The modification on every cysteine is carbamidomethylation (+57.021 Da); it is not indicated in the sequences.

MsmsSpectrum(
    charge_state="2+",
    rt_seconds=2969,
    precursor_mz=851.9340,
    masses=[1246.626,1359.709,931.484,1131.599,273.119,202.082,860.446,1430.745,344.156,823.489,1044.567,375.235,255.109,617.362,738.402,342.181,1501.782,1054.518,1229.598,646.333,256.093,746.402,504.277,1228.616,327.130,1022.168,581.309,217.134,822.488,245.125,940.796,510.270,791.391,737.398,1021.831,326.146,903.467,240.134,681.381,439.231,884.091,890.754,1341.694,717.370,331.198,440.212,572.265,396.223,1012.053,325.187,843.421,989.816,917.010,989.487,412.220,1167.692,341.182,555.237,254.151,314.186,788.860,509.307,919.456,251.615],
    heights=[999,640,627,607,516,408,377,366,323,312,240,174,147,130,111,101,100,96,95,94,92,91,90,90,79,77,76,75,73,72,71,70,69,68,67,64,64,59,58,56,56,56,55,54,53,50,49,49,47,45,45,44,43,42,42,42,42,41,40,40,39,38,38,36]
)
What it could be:
  NSAALDSLANELESLR (confident)
PTMs: none
Chemical formula: C70H119N21O28
Theoretical neutral mass: 1701.8533 Da
Intensity explained: 74%
From protein: Putative cell fusion protein (CTHT_0014600, G0S1S1)
What each peak is:
202.082  b2
245.125  a3
255.109  b3-H2O
256.093  b3-NH3
273.119  b3
326.146  b4-H2O
327.130  b4-NH3
344.156  b4
375.235  y3
439.231  b5-H2O
440.212  b5-NH3
504.277  y4
555.237  b6-NH3
572.265  b6
617.362  y5
746.402  y6
843.421  b9
860.446  y7
931.484  y8
1044.567  y9
1131.599  y10
1228.616  y11-H2O
1229.598  y11-NH3
1246.626  y11
1341.694  y12-H2O
1359.709  y12
1430.745  y13
1501.782  y14

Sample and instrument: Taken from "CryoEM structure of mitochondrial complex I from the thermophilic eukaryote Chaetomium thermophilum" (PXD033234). The biological material was derived from Thermochaetoides thermophila. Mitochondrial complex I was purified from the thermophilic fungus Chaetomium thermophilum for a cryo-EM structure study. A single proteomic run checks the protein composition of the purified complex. Experimental condition: material: purified mitochondrial complex I. Digestion protease: trypsin. Peptides were fragmented with HCD and the spectra were recorded on Orbitrap Fusion Lumos.